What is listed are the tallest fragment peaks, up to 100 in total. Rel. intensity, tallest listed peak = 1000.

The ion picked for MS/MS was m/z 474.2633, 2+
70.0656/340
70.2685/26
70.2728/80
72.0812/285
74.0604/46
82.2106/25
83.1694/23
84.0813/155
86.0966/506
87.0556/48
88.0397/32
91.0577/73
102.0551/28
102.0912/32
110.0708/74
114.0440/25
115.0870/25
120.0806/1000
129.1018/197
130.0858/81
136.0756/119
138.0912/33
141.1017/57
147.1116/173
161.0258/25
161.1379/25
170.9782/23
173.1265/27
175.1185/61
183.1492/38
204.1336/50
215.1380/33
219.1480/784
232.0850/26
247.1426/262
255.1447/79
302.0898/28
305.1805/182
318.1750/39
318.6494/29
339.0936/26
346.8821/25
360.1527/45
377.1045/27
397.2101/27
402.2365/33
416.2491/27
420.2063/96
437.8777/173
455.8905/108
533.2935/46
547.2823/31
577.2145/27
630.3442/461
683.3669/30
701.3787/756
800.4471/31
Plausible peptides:
* FVAPIDGTK - 0.99
Mods: none | Molecular formula: C44H70N10O13 | Share of listed intensity explained: 76% | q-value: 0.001 | Source protein: Dipeptidyl aminopeptidase/acylaminoacyl peptidase (SAMN05444388_111135, A0A1M5THK4) | Residues: 286-294 | Specificity: one end was not made by the enzyme
Assigned peaks:
mz,ion
147.11,y1
305.18,y3
420.21,y4
533.29,y5
630.34,y6
701.38,y7
800.45,y8
247.14,b2
129.10,y1-H2O
130.09,y1-NH3
683.37,y7-H2O
219.15,a2
70.07,Imm-P
72.08,Imm-V
74.06,Imm-T
84.08,Imm-K-NH3
86.10,Imm-L/I
88.04,Imm-D
120.08,Imm-F

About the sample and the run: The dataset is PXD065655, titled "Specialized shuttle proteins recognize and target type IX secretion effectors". Taxonomy: Flavobacterium johnsoniae. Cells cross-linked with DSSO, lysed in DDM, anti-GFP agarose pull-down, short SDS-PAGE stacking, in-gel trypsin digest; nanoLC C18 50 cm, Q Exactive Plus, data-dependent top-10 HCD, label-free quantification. Conditions of this sample: strain: CJ1827 (streptomycin-resistant derivative of ATCC 17061); material: cell lysate; medium: Casitone Yeast Extract (CYE); extract: anti-GFP co-immunoprecipitation after DSSO cross-linking. Proteins were cut into peptides with trypsin. Instrument used: Q Exactive Plus. Where isotope peaks gave a fragment's charge, it was converted to its singly charged m/z.